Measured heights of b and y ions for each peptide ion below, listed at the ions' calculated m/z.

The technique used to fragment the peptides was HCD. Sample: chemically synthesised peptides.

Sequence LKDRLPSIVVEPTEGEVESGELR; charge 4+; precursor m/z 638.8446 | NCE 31
mz:175.119 ab:11 "y1"
mz:242.186 ab:2 "b2"
mz:288.203 ab:22 "y2"
mz:357.213 ab:1 "b3"
mz:395.209 ab:4 "y7++"
mz:405.745 ab:3 "b7++"
mz:417.246 ab:4 "y3"
mz:462.287 ab:7 "b8++"
mz:474.267 ab:32 "y4"
mz:511.821 ab:24 "b9++"
mz:561.299 ab:68 "y5"
mz:625.877 ab:48 "b11++"
mz:651.812 ab:3 "y12++"
mz:674.403 ab:4 "b12++"
mz:690.342 ab:100 "y6"
mz:724.927 ab:12 "b13++"
mz:789.410 ab:43 "y7"
mz:793.420 ab:1 "b22+++"
mz:817.959 ab:18 "b15++"
mz:882.481 ab:30 "b16++"
mz:918.453 ab:7 "y8"
mz:923.567 ab:10 "b8"
mz:932.015 ab:3 "b17++"
mz:975.474 ab:19 "y9"
mz:1022.636 ab:12 "b9"
mz:1104.517 ab:5 "y10"
mz:1121.704 ab:12 "b10"
mz:1250.747 ab:29 "b11"

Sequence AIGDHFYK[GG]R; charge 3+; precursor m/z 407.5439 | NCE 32
mz:175.119 ab:19 "y1"
mz:185.128 ab:7 "b2"
mz:417.257 ab:15 "y2"
mz:432.727 ab:64 "y5++"
mz:490.241 ab:24 "y6++"
mz:518.752 ab:53 "y7++"
mz:575.294 ab:13 "y8++"
mz:580.320 ab:75 "y3"
mz:727.389 ab:100 "y4"
mz:864.448 ab:7 "y5"
mz:979.474 ab:2 "y6"
mz:1036.496 ab:2 "y7"

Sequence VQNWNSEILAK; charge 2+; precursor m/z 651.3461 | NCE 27
mz:147.113 ab:8 "y1"
mz:218.150 ab:15 "y2"
mz:228.134 ab:74 "b2"
mz:331.234 ab:14 "y3"
mz:342.177 ab:19 "b3"
mz:444.318 ab:8 "y4"
mz:480.761 ab:1 "y8++"
mz:528.257 ab:4 "b4"
mz:537.783 ab:4 "y9++"
mz:573.361 ab:4 "y5"
mz:601.812 ab:13 "y10++"
mz:660.393 ab:14 "y6"
mz:774.436 ab:30 "y7"
mz:858.374 ab:1 "b7"
mz:960.515 ab:27 "y8"
mz:971.458 ab:2 "b8"
mz:1074.558 ab:100 "y9"
mz:1202.616 ab:2 "y10"

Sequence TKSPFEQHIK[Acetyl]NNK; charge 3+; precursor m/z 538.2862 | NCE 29
mz:147.113 ab:4 "y1"
mz:230.150 ab:23 "b2"
mz:261.156 ab:3 "y2"
mz:317.182 ab:9 "b3"
mz:375.199 ab:4 "y3"
mz:462.257 ab:3 "y7++"
mz:478.235 ab:2 "b8++"
mz:526.778 ab:2 "y8++"
mz:545.304 ab:10 "y4"
mz:600.312 ab:9 "y9++"
mz:648.838 ab:57 "y10++"
mz:658.388 ab:8 "y5"
mz:692.354 ab:100 "y11++"
mz:756.402 ab:2 "y12++"
mz:795.447 ab:7 "y6"
mz:923.506 ab:3 "y7"
mz:1052.548 ab:5 "y8"
mz:1199.617 ab:3 "y9"

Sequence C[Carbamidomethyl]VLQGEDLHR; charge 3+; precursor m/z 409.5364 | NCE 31
mz:156.593 ab:3 "y2++"
mz:175.119 ab:54 "y1"
mz:213.135 ab:13 "y3++"
mz:260.106 ab:37 "b2"
mz:270.648 ab:5 "y4++"
mz:312.178 ab:45 "y2"
mz:363.680 ab:11 "y6++"
mz:373.190 ab:12 "b3"
mz:425.262 ab:49 "y3"
mz:484.251 ab:11 "y8++"
mz:540.289 ab:50 "y4"
mz:669.331 ab:10 "y5"
mz:726.353 ab:100 "y6"
mz:854.411 ab:16 "y7"

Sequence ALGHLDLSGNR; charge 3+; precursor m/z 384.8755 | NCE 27
mz:175.119 ab:11 "y1"
mz:185.128 ab:14 "b2"
mz:217.111 ab:9 "y4++"
mz:289.162 ab:8 "y2"
mz:304.164 ab:5 "b6++"
mz:346.183 ab:62 "y3"
mz:379.209 ab:8 "b4"
mz:433.215 ab:100 "y4"
mz:456.238 ab:43 "y8++"
mz:484.749 ab:83 "y9++"
mz:492.293 ab:4 "b5"
mz:541.291 ab:38 "y10++"
mz:546.299 ab:37 "y5"
mz:607.320 ab:38 "b6"
mz:661.326 ab:58 "y6"
mz:720.404 ab:9 "b7"
mz:774.410 ab:65 "y7"

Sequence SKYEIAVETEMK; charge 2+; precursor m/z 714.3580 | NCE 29
mz:147.113 ab:41 "y1"
mz:216.134 ab:28 "b2"
mz:278.153 ab:70 "y2"
mz:379.198 ab:13 "b3"
mz:407.196 ab:8 "y3"
mz:508.244 ab:59 "y4"
mz:621.324 ab:39 "b5"
mz:637.286 ab:40 "y5"
mz:692.361 ab:20 "b6"
mz:736.355 ab:29 "y6"
mz:791.430 ab:22 "b7"
mz:807.392 ab:100 "y7"
mz:920.472 ab:79 "b8"
mz:1021.520 ab:12 "b9"
mz:1049.518 ab:44 "y9"
mz:1150.563 ab:43 "b10"
mz:1212.582 ab:66 "y10"
mz:1281.603 ab:38 "b11"

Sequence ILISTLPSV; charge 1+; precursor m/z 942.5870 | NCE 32
mz:205.118 ab:5 "y2"
mz:227.175 ab:69 "b2"
mz:302.171 ab:100 "y3"
mz:340.259 ab:66 "b3"
mz:415.255 ab:82 "y4"
mz:427.292 ab:7 "b4"
mz:528.339 ab:51 "b5"
mz:641.423 ab:8 "b6"

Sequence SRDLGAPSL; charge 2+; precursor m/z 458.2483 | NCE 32
mz:132.102 ab:11 "y1"
mz:219.134 ab:8 "y2"
mz:244.140 ab:2 "b2"
mz:316.187 ab:28 "y3"
mz:349.185 ab:2 "b7++"
mz:359.167 ab:4 "b3"
mz:472.251 ab:3 "b4"
mz:529.273 ab:16 "b5"
mz:600.310 ab:100 "b6"
mz:784.395 ab:11 "b8"